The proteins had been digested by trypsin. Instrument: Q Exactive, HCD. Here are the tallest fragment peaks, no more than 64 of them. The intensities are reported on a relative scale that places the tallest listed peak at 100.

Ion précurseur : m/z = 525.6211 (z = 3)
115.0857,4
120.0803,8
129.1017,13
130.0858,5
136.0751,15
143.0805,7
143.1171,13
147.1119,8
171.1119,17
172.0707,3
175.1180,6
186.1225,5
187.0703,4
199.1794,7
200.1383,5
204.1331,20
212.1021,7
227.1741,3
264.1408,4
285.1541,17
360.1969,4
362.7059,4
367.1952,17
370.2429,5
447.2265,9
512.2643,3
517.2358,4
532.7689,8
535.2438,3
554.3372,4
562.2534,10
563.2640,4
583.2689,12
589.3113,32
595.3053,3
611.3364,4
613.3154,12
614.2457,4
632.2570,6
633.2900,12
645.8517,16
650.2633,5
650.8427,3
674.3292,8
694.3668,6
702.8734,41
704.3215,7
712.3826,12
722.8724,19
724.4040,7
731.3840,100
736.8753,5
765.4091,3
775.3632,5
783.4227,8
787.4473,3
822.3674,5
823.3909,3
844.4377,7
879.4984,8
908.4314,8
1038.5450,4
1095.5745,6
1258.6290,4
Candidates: {"LGNLLRPLN[Deamidated]SEYGK": 0.95}
Modified residues: deamidation on N9
Molecular formula: C70H115N19O22
Theoretical neutral mass: 1573.8464 Da
Error: -3.1 ppm
Bond coverage: 10 of 13
Measured neutral mass: 1573.841 Da
Residues whose order the peaks leave open: P7-N9, S10-E11
Marked peaks: [(731.38, "y13(2+)"), (702.87, "y12(2+)"), (589.31, "y10(2+)"), (204.13, "y2"), (722.87, "y13-NH3(2+)"), (171.11, "b2"), (367.20, "y3"), (285.15, "b3"), (645.85, "y11(2+)"), (136.08, "Imm-Y"), (129.10, "y1-H2O"), (143.12, "a2"), (583.27, "y5"), (908.43, "y8"), (532.77, "y9(2+)"), (147.11, "y1"), (199.18, "internal-LL-CO"), (694.37, "y12-NH3(2+)"), (186.12, "y2-H2O"), (130.09, "y1-NH3"), (172.07, "internal-GN"), (227.17, "internal-LL")]